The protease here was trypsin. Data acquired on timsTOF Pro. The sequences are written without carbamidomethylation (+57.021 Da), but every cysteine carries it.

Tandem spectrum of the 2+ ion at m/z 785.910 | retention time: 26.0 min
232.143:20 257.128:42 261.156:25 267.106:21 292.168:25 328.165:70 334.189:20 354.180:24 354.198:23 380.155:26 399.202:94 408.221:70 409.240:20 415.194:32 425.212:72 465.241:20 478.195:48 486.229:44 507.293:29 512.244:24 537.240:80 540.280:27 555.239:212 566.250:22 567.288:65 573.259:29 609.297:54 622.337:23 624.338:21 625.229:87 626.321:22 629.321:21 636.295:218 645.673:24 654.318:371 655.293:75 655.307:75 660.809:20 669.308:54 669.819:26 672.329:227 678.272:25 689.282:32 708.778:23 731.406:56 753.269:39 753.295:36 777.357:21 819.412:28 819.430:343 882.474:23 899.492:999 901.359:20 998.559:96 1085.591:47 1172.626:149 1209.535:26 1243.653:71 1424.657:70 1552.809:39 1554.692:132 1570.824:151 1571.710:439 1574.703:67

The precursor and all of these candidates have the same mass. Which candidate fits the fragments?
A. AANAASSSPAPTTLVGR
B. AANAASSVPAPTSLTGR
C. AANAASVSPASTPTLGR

Select B (AANAASSVPAPTSLTGR).

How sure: confident
Fragment assignments:
232.143 → y2
257.128 → b3
328.165 → b4
399.202 → b5
486.229 → b6
573.259 → b7
622.337 → y13++
654.318 → b8-H2O
655.307 → b8-NH3
672.329 → b8
731.406 → y7
882.474 → y9-NH3
899.492 → y9
998.559 → y10
1085.591 → y11
1172.626 → y12
1243.653 → y13
1570.824 → precursor
Probable second peptide in the scan: FSQDM[Oxidation]QPTNVFGGK, 2+, precursor 786.36. Ions: y3 261.156, y4 408.221, b4 478.195, y5 507.293, b5 625.229, y8 819.430